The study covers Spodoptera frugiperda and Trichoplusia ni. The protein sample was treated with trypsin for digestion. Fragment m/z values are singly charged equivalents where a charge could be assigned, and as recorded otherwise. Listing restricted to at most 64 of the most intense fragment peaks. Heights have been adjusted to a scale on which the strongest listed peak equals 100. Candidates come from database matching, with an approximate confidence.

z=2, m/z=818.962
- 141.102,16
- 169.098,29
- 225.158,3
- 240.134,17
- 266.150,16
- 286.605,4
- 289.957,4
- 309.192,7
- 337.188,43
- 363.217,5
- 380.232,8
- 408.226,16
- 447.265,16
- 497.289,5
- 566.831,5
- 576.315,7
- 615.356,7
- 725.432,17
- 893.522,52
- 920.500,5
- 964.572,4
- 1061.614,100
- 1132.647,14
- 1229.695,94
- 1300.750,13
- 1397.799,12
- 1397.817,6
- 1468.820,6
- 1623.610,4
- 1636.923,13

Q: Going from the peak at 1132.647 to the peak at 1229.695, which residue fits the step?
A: The step is 97.048; proline (P) has residue mass 97.053 and matches it.

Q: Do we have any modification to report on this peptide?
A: No, nothing to report.

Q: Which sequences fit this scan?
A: APAPAPAPAPAPPAATLR
Match probability: 99%

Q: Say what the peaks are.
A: 725.432: y7, 893.522: y9, 447.265: y9^2, 1061.614: y11, 1132.647: y12, 566.831: y12^2, 1229.695: y13, 615.356: y13^2, 1300.750: y14, 1397.799: y15, 1468.820: y16, 169.098: b2, 240.134: b3, 337.188: b4, 408.226: b5, 576.315: b7, 141.102: a2, 309.192: a4, 380.232: a5, 1636.923: precursor, 266.150: internal PAP

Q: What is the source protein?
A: RING-type E3 ubiquitin transferase (LOC113499596, A0A7E5W6Q4, Trichoplusia ni), residues 333 to 350.

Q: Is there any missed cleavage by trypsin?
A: No missed cleavages.

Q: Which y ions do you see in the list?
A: y7, y9, y11, y12, y13, y14, y15 and y16.

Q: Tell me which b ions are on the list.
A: b2, b3, b4, b5 and b7.